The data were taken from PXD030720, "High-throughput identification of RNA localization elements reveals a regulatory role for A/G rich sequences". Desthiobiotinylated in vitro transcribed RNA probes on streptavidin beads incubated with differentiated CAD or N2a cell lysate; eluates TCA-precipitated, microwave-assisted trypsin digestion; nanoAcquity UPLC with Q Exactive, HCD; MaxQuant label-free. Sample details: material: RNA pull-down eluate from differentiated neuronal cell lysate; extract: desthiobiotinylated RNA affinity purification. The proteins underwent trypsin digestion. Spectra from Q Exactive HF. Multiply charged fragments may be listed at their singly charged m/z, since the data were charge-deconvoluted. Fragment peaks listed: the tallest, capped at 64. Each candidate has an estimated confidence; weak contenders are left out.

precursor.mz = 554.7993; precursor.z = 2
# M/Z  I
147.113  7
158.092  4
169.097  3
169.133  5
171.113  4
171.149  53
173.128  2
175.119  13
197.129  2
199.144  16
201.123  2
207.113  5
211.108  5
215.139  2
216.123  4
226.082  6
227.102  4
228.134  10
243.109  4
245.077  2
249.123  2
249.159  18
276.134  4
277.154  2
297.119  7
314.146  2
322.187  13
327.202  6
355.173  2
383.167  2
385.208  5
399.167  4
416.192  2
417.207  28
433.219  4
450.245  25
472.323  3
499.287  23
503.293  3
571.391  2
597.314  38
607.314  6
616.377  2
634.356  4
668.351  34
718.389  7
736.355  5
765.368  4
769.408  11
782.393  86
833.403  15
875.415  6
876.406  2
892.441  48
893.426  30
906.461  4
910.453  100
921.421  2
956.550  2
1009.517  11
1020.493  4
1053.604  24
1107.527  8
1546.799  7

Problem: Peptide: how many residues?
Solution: Residue count: 9.

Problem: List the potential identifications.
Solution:
1. VVQNAFQFR (almost certain)

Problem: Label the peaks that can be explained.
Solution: 175.119 (y1), 322.187 (y2), 450.245 (y3), 597.314 (y4), 668.351 (y5), 782.393 (y6), 910.453 (y7), 1009.517 (y8), 199.144 (b2), 327.202 (b3), 158.092 (y1-NH3), 433.219 (y3-NH3), 765.368 (y6-NH3), 893.426 (y7-NH3), 171.149 (a2), 228.134 (int(VQ)), 243.109 (int(QN)), 276.134 (int(FQ)), 314.146 (int(QNA))

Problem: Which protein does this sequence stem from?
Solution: Dimethyladenosine transferase 1, mitochondrial (Tfb1m, Q8JZM0), residues 248 to 256.